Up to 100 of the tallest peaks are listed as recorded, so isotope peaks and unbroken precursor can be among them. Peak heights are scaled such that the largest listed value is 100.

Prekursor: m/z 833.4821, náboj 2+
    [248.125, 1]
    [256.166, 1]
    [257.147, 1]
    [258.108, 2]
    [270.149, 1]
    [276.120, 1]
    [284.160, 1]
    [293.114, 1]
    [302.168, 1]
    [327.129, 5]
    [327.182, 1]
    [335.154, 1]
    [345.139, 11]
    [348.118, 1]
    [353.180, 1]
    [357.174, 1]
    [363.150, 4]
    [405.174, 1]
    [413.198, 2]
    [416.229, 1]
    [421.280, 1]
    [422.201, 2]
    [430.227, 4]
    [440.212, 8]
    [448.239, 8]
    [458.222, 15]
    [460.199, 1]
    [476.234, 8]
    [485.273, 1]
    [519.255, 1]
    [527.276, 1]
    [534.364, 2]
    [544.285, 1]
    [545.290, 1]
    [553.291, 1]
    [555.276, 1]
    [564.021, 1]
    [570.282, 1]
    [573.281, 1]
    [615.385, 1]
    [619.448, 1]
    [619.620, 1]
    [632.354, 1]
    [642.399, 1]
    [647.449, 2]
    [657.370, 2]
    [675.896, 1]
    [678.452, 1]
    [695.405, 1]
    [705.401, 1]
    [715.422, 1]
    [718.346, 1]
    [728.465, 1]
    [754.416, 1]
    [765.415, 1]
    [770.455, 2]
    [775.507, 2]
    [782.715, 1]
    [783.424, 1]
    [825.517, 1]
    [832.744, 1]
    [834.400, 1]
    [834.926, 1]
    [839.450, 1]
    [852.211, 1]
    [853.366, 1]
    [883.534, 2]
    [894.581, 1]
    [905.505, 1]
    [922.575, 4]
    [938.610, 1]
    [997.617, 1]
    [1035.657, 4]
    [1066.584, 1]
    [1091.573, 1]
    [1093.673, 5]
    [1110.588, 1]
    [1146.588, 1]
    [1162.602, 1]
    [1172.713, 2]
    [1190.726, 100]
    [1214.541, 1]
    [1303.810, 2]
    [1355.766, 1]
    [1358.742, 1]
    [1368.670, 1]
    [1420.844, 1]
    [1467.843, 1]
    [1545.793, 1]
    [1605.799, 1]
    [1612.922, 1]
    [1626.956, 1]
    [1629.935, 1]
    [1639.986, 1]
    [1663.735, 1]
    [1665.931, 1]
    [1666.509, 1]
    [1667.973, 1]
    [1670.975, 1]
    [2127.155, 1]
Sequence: MAARRALIVLAHSEK
Probability correct: 90%
Mods: none | Formula: C72H128N24O19S | Precursor mass error: -0.7 ppm | Intensity explained: 5% | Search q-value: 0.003 | Species: Mus musculus | Order not fixed by the main ion series: M1-R4, R5-A6, V9-K15
Peak assignments:
413.198: b4-NH3
430.227: b4
657.370: b6
765.415: y7-H2O
770.455: b7
783.424: y7
883.534: b8

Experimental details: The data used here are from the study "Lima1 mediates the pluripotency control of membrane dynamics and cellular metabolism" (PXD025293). The sample was sourced from Mus musculus. Digestion of the proteins employed trypsin. Measurements were performed with timsTOF Pro as the instrument. Fragment m/z values are singly charged equivalents where a charge could be assigned, and as recorded otherwise.